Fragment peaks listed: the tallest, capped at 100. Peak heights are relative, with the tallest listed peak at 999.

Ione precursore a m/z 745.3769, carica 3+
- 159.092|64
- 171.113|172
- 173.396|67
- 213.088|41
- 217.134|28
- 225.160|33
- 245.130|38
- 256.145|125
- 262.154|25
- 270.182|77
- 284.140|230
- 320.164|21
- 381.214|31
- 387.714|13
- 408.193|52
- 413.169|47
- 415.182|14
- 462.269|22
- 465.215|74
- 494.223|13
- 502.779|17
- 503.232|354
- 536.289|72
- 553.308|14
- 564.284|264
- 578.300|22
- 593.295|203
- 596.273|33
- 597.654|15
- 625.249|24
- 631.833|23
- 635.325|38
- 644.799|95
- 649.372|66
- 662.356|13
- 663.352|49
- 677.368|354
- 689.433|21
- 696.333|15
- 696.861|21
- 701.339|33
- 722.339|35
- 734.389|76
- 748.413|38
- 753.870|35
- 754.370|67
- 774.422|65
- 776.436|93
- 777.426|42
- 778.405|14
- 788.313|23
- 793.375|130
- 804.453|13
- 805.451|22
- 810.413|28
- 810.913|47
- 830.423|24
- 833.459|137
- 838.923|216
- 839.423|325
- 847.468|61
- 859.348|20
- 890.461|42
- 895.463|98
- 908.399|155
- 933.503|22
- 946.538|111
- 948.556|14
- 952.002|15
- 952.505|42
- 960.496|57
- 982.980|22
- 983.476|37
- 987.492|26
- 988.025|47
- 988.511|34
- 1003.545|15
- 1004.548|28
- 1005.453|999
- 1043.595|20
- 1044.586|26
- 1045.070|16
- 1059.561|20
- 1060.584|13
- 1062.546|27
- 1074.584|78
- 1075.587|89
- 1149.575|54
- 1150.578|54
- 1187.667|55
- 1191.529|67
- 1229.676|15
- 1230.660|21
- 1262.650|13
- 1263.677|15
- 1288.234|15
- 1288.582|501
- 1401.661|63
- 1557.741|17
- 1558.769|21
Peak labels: 159.09 imm(W), 171.11 b2+, 213.09 PD internal, 217.13 PF-CO internal, 245.13 PF internal, 256.15 PW-CO internal, 270.18 b3+, 284.14 PW internal, 320.16 YGV internal, 381.21 y3+, 408.19 PFY internal, 413.17 PDAE internal, 465.22 PFYG internal, 494.22 y9-H2O++, 503.23 y9++, 564.28 PFYGV internal, 593.30 y5+, 596.27 y10++, 625.25 PDAEPD internal, 644.80 y11++, 649.37 a6+, 677.37 b6+, 701.34 y12++, 722.34 y6+, 734.39 b7+, 793.38 y7+, 833.46 b8+, 908.40 y8+, 946.54 b9+, 982.98 y17++, 983.48 y17++ isotope, 1005.45 y9+, 1043.60 b10+, 1191.53 y10+, 1229.68 b11+, 1288.58 y11+, 1401.66 y12+
Suggested sequence: AVVPFYGVIPWPDAEPDYAK
Assignment confidence: very strong
Modifications: none
Formula: C109H152N22O29
Monoisotopic mass: 2233.1096 Da
Matched intensity: 65%
Cleavages seen: 13 of 19
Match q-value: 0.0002
Source protein: Carboxymethylenebutenolidase (clcD1, A0A0D8FWP9)
Protein positions: 130-149
Organism: Ferrimicrobium acidiphilum
Observed mass: 2233.109 Da
Probable second peptide in the scan: YKELQDIIAILGLDELSEEDKVTVSR (4+), giving 262.15 y2+, 462.27 y4+, 662.36 b5+, 689.43 y6+, 890.46 b7+, 933.50 y8+, 1003.55 b8+, 1062.55 y9+, 1074.58 b9+, 1149.58 y10+, 1187.67 b10+

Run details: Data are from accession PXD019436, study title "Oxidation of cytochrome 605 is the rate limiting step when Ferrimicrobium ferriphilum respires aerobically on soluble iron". In terms of species, the sample is from Ferrimicrobium acidiphilum DSM 19497. Sample details: run type: fraction series; strain: DSM 19497; material: cells; fraction: basic reverse phase fraction 03. Proteins were digested with trypsin. Mass spectrometer Orbitrap Fusion, fragmentation HCD.